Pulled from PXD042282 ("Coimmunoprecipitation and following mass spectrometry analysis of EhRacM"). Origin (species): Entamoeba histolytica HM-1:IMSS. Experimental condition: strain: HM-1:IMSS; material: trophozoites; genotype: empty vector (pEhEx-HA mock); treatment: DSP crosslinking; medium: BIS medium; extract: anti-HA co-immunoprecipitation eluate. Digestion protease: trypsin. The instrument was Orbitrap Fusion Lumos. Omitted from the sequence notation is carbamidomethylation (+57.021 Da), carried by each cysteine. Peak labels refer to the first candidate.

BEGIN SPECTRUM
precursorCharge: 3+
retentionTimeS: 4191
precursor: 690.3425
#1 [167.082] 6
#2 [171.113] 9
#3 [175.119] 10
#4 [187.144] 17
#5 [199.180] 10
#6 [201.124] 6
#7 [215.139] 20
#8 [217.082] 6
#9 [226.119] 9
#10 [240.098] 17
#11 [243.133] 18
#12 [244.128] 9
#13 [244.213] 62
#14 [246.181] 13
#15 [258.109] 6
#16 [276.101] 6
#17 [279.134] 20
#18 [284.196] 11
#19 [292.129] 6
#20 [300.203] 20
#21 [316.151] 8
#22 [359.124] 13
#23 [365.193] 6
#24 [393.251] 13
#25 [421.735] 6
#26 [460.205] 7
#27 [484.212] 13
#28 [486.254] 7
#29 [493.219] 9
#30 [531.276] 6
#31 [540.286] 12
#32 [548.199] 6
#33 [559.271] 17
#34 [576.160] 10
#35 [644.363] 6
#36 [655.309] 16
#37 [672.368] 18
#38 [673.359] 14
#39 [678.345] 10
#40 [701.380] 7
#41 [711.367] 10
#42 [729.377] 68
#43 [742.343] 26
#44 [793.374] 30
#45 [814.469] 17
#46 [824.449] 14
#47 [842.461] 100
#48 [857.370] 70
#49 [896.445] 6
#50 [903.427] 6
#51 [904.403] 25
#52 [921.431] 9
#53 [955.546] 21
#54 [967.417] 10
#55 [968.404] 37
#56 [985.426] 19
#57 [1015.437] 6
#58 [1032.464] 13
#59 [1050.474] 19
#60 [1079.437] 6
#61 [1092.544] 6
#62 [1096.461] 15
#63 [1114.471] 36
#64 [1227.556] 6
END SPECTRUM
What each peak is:
* 246.181 = y2 +VK
* 393.251 = y3 +F
* 540.286 = y4 +M(+15.99)
* 655.309 = y5 +D
* 742.343 = y6 +S
* 857.370 = y7 +N(+0.98)
* 985.426 = y8 +Q
* 493.219 = y8(2+)
* 1114.471 = y9 +E
* 1227.556 = y10 +I
* 244.128 = b2 +DK
* 460.205 = b4 +SE
* 559.271 = b5 +V
* 729.377 = b7 +LG
* 365.193 = b7(2+)
* 842.461 = b8 +L
* 421.735 = b8(2+)
* 955.546 = b9 +I
* 678.345 = y6-CH4SO
* 793.374 = y7-CH4SO
* 921.431 = y8-CH4SO
* 967.417 = y8-H2O
* 968.404 = y8-NH3
* 484.212 = y8-H2O(2+)
* 1050.474 = y9-CH4SO
* 1096.461 = y9-H2O
* 226.119 = b2-H2O
* 711.367 = b7-H2O
* 824.449 = b8-H2O
* 531.276 = a5
* 701.380 = a7
* 814.469 = a8
* 171.113 = internal-LG
* 215.139 = internal-IE-CO
* 217.082 = internal-SE
* 240.098 = internal-EQ-H2O
* 243.133 = internal-IE
* 258.109 = internal-EQ
* 284.196 = internal-LGL
* 316.151 = internal-SEV
Match: DKSEVLGLIEQN(+0.98)SDM(+15.99)FVK (0.99)
Bond coverage: 13 of 17 | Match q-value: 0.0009 | Protein: pyruvate dehydrogenase (NADP(+)) (EHI_051060, C4LTX6) | Position in protein: 931-948 | Stretches of unproven order: D1-K2, S3-E4, L6-G7, V17-K18